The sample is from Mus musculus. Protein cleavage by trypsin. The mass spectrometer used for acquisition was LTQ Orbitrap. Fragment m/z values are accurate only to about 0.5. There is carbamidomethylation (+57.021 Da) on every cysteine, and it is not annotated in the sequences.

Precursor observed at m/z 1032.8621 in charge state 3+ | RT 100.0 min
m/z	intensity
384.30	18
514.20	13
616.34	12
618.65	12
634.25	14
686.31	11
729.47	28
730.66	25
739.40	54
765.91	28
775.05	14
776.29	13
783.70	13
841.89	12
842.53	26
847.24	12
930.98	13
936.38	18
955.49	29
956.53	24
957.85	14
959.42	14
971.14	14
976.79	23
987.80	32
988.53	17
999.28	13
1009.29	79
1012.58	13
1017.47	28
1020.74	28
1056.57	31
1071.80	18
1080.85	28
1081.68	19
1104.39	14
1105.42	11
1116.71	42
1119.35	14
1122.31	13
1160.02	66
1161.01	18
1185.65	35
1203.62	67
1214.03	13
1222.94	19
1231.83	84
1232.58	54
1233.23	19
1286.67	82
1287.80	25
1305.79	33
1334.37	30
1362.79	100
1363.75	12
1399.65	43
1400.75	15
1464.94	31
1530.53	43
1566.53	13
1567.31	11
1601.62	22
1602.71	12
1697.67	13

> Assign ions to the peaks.
y3 +K(+6.02)PK(+6.02)	384.30
y6 +ETD	729.47
y7 +I	842.53
y8 +I	955.49
y9 +T	1056.57
y10 +E	1185.65
y11 +T	1286.67
y12 +I	1399.65
y13 +M	1530.53
y13^2	765.91
y14 +A	1601.62
y17^2 +STA	930.98
y18^2 +G	959.42
y19^2 +G	987.80
y21^2 +VS	1080.85
y22^2 +A	1116.71
y23^2 +S	1160.02
y24^2 +S	1203.62
y25^2 +G	1231.83
y26^2 +F	1305.79
y27^2 +G	1334.37
y28^2 +G	1362.79
y29^3 +F	957.85
y30^2 +G	1464.94
y31^3 +P	1009.29
b7	634.25
b11	936.38
b13 +VS	1122.31
b19	1566.53
b19^2	783.70
b20 +M	1697.67
b7-H2O	616.34
b10-H2O	847.24
b12-H2O	1017.47
b13-H2O	1104.39
b18-H2O^2	739.40
b19-H2O^2	775.05
b13-H2O iso1	1105.42
y11 iso1	1287.80
y12 iso1	1400.75
y14 iso1	1602.71

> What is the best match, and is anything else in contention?
APGFGGFGSSAVSGGSTAAMITETIIETDK(+6.02)PK(+6.02)
Assignment confidence: 0.99
Lower-ranked matches: none close

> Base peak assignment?
That's y28^2 at m/z 1362.79, in other words the last 28 residues (GGFGSSAVSGGSTAAMITETIIETDKPK), charge 2+.

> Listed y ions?
y3, y6, y7, y8, y9, y10, y11, y12, y13, y14, y17, y18, y19, y21, y22, y23, y24, y25, y26, y27, y28, y29, y30 and y31.